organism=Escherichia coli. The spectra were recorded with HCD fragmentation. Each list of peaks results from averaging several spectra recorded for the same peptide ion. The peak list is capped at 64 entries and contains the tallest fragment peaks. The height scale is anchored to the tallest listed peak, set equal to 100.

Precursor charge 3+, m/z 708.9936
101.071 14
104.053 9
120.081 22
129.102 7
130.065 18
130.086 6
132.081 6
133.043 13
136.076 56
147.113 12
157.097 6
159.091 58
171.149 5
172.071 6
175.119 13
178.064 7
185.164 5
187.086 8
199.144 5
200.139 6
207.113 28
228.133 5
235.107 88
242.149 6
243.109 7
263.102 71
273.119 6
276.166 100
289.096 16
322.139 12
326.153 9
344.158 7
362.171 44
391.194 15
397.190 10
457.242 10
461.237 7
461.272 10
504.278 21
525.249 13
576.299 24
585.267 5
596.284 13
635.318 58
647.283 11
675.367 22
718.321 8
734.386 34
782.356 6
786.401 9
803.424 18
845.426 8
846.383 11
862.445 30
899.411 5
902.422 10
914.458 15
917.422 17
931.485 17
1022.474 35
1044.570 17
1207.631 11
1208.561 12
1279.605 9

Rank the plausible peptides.
YASPPMAQAWC(+57.02)QVMLDTR (very high)

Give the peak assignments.
Q immonium = 101.071, M immonium = 104.053, C(cam) immonium = 133.043, Y immonium = 136.076, W immonium = 159.091, y1 = 175.119, QV-CO internal = 200.139, a2 = 207.113, QV internal = 228.133, b2 = 235.107, y2 = 276.166, C(+57.02)Q internal = 289.096, b3 = 322.139, PPM internal = 326.153, y3 = 391.194, PPMA internal = 397.190, y4 = 504.278, PPMAQ internal = 525.249, PPMAQA internal = 596.284, y5 = 635.318, b6 = 647.283, b7 = 718.321, y6 = 734.386, y7-NH3 = 845.426, b8 = 846.383, y7 = 862.445, b9-H2O = 899.411, y15(2+) = 902.422, b9 = 917.422, y8 = 1022.474, y9 = 1208.561, y10 = 1279.605

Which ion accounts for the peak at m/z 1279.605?
Peak m/z 1279.605 -> y10: the last 10 residues (AWCQVMLDTR), charge 1+.

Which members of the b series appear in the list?
b2, b3, b6, b7, b8 and b9.